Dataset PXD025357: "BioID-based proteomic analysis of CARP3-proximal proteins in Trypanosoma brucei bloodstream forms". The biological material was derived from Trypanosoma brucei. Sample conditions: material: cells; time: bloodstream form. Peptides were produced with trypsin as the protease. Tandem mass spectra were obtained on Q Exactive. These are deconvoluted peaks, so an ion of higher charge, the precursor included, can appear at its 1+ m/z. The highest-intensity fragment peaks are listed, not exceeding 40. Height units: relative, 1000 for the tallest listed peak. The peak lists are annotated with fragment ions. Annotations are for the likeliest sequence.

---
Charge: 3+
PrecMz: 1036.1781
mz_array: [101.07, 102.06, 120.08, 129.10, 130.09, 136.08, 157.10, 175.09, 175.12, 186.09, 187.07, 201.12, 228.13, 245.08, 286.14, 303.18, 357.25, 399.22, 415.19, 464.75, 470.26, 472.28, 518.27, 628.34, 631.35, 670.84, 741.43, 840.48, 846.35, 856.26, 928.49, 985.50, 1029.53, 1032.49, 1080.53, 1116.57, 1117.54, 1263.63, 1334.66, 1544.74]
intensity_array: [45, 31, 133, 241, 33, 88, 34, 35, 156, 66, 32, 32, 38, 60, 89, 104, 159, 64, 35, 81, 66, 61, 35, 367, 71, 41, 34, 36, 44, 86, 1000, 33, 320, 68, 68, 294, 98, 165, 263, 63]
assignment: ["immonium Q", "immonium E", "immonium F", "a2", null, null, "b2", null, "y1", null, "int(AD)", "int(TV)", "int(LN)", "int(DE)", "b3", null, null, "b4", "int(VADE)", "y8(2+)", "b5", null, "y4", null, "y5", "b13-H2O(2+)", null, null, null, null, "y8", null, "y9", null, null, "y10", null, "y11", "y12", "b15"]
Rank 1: GVELATKPAMC(+57.02)TVADEVAFSTPAELNQTR
ID confidence: fairly high, 90%
Mods: carbamidomethylation on C11
Chemical formula: C132H216N36O46S2
Calculated monoisotopic mass: 3105.5111 Da
Mass error: +0.4 ppm
Bond coverage: 13 of 28
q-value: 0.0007
Organism: Trypanosoma brucei
Measured neutral mass: 3105.512 Da